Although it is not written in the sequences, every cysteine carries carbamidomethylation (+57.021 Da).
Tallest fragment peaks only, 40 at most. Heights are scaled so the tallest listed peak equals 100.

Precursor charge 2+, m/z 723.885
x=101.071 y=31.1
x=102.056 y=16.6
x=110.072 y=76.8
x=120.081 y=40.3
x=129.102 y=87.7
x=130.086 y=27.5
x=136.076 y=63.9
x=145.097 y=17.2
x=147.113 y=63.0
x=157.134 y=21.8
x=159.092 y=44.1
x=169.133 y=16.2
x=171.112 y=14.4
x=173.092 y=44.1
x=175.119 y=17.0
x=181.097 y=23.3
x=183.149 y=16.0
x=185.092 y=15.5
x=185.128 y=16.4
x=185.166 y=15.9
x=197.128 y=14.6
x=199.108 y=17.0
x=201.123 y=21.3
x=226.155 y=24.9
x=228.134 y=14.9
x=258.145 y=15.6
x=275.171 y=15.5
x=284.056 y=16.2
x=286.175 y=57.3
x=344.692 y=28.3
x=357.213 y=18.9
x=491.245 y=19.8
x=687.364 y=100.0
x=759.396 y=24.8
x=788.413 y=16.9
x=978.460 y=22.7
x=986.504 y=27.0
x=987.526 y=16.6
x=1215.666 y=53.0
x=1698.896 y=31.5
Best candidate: TALALAM(+15.99)AQELGNK, probability 90%
Modifications: oxidation on M7
Formula: C61H107N17O21S
Bond coverage: 4 of 13
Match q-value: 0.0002
Protein: RuvB-like 1 (ruvbl1, Q8AWW7)
Species: Danio rerio
Neutral mass: 1445.755 Da
Order taken from the database: T1-A2, L5-N13
Peak assignments:
y1 147.113
b2 173.092
b3 286.175
b4 357.213
y1-H2O 129.102
y1-NH3 130.086
a2 145.097
immonium Q 101.071
immonium E 102.056

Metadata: The sample originates from Danio rerio. The sample: material: larval heads. Proteolytic enzyme: trypsin. What were the spectra measured on? Q Exactive. Fragment peaks have been charge-reduced to 1+ wherever their charge could be determined.